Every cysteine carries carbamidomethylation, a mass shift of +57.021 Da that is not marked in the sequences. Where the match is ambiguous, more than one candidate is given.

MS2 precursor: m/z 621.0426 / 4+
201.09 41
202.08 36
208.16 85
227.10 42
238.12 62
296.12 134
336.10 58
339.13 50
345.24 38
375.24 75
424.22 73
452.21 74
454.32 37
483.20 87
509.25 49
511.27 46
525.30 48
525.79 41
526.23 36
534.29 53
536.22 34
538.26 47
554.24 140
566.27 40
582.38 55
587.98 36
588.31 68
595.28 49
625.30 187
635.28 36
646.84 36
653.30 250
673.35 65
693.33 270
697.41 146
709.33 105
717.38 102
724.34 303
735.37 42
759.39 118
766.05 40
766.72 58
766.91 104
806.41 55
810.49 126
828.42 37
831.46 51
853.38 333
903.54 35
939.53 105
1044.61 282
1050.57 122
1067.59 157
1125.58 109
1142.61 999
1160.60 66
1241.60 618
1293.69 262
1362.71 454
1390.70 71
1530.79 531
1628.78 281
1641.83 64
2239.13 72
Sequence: SGGSGHAVAEPAS[+79.9663]PEQELDQNK[+4.0251]GK[+4.0251] [0.99]
Molecular formula: C98H150[2H]8N31O42P
Explained intensity: 51%
Cleavages seen: 14 of 23
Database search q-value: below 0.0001
Observed mass: 2480.141 Da
Order not fixed by the main ion series: S1-G3, S4-H6, P11-S13, P14-E15, N21-K22, G23-K24
Fragment matches: 201.09 int(AE), 202.08 b3, 208.16 y2, 227.10 int(EP), 336.10 int(PAS[+79.9663]), 454.32 y4, 483.20 b6, 525.30 y9-18(2+), 525.79 y9-17(2+), 534.29 y9(2+), 536.22 b7-18, 554.24 b7, 582.38 y5, 625.30 a8, 635.28 b8-18, 653.30 b8, 697.41 y6, 717.38 y13-98(2+), 724.34 b9, 810.49 y7, 853.38 b10, 939.53 y8, 1050.57 y9-17, 1067.59 y9, 1293.69 y11, 1362.71 y12-98, 1530.79 y14-98, 1628.78 y14, 2239.13 y22-98

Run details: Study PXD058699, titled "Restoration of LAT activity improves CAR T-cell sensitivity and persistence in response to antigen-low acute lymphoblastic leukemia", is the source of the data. organism=Homo sapiens. Protease used: trypsin. Spectra were acquired on Q Exactive HF-X. Fragments with a clear isotope pattern were recalculated as singly charged ions.